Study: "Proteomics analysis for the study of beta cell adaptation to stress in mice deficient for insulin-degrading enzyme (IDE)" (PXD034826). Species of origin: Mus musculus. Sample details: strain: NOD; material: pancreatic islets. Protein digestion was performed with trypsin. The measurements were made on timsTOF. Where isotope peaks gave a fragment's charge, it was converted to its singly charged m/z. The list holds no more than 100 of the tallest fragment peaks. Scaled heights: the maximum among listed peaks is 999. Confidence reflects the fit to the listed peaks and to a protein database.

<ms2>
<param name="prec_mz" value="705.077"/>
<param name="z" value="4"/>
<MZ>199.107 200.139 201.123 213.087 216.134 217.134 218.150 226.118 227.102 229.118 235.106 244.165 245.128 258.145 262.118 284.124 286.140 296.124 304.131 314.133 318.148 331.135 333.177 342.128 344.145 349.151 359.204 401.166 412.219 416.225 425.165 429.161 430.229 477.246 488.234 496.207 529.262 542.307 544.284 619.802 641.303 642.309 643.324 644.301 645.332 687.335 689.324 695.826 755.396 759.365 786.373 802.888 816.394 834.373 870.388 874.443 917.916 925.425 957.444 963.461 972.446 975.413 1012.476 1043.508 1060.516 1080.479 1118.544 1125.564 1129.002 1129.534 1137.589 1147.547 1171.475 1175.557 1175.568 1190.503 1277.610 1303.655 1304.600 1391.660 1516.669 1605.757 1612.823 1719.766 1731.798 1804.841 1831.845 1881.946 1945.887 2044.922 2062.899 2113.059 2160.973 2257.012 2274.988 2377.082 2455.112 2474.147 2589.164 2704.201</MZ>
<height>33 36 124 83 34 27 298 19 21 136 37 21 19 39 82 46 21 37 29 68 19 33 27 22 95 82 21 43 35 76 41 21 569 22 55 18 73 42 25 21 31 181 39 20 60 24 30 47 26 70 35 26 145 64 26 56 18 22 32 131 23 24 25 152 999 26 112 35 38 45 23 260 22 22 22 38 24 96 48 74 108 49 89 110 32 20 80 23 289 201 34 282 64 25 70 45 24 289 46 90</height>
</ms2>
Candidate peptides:
* IDDPTDSKPEDWDK(cam)PEHIPDPDAK, probability 25%
* IDDPTDSKPEDWDKPE(cam)HIPDPDAK, probability 25%
* IDDPTDSKPEDWDKPEH(cam)IPDPDAK, probability 15%
* none of these, probability 35%
The site of the modification is ambiguous.
Peak annotations for the first candidate:
218.150 y2
333.177 y3
430.229 y4
642.309 y6
755.396 y7
1118.544 y10
1303.655 y11
802.888 y13++
1945.887 y16
2377.082 y20
2474.147 y21
2589.164 y22
2704.201 y23
229.118 b2
344.145 b3
2062.899 b17
200.139 y2-H2O
412.219 y4-H2O
874.443 y8-H2O
643.324 y11-H2O++
1080.479 b10-H2O
201.123 a2
199.107 int. PT
213.087 int. DP
216.134 int. SK
227.102 int. PE
284.124 int. PDA
296.124 int. DPT-H2O
314.133 int. DPT
342.128 int. PED
401.166 int. PTDS
425.165 int. PDPD
429.161 int. DDPT
477.246 int. PEHI
496.207 int. PDPDA
529.262 int. PTDSK
689.324 int. PEHIPD